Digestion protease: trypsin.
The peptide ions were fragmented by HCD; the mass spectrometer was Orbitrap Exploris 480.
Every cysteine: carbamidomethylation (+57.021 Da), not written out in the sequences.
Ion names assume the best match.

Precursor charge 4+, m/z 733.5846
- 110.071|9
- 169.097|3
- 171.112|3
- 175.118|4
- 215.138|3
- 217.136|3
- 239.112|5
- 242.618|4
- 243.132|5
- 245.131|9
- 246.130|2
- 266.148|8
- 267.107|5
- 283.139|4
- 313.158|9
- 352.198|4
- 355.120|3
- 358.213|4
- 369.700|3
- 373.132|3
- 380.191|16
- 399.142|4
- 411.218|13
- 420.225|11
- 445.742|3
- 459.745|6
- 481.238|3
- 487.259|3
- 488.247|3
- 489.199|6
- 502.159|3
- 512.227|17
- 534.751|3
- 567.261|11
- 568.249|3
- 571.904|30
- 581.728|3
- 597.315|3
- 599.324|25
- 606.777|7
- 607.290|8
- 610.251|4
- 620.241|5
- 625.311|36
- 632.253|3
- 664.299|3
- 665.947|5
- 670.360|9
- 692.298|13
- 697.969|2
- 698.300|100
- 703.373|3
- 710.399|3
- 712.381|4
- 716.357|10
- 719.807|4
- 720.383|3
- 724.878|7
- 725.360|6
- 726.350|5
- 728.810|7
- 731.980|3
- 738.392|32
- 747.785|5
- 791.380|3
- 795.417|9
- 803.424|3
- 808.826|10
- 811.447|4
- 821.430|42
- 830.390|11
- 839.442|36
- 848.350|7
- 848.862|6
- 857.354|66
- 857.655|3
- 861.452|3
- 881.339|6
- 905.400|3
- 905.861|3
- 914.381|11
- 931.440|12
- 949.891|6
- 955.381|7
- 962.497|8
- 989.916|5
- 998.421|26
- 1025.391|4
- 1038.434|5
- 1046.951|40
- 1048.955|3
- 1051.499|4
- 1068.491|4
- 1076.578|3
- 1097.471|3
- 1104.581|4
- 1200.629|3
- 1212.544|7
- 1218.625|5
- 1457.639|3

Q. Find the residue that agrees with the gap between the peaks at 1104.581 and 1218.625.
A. Between the peaks lies a gap of 114.044, matching asparagine (N), for which the residue mass is 114.043.

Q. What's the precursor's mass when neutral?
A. The neutral mass is 2930.309 Da, from (m/z − 1.00728) × 4.

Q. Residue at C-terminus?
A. R, arginine.

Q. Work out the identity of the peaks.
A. 110.071 is immonium H, 169.097 is internal PA, 175.118 is y1, 215.138 is internal IT, 239.112 is b2, 266.148 is internal PPA, 283.139 is internal PAN, 313.158 is b5^2+, 369.700 is b6^2+, 380.191 is internal PPAN, 399.142 is b3, 411.218 is b7-H2O^2+, 420.225 is b7^2+, 459.745 is b8-H2O^2+, 502.159 is internal PCED, 512.227 is b4, 534.751 is y10^2+, 571.904 is y16^3+, 597.315 is a5, 599.324 is y6, 606.777 is y12^2+, 625.311 is b5, 665.947 is y19^3+, 670.360 is y7, 698.300 is y20^3+, 710.399 is a6, 719.807 is y14-H2O^2+, 720.383 is b6-H2O, 728.810 is y14^2+, 731.980 is y21^3+, 738.392 is b6, 808.826 is y15^2+, 811.447 is a7, 821.430 is b7-H2O, 830.390 is y8, 839.442 is b7, 848.350 is y16-H2O^2+, 857.354 is y16^2+, 905.861 is y17-NH3^2+, 914.381 is y17^2+, 931.440 is y9, 949.891 is y18^2+, 998.421 is y19^2+, 1038.434 is y20-NH3^2+, 1046.951 is y20^2+, 1068.491 is y10, 1097.471 is y21^2+, 1104.581 is b10, 1212.544 is y12, 1218.625 is b11

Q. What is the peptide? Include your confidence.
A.
- HTCILITPPANPCEDGSHTCAPAGQAR	near certain, 99%

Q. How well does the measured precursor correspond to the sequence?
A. We calculate m/z 733.5878, so the error is -4.4 ppm.

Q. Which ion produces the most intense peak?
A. That peak, m/z 698.300, is y20^3+: the last 20 residues (PPANPCEDGSHTCAPAGQAR), charge 3+.

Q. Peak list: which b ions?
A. b2, b3, b4, b5, b6, b7, b10 and b11.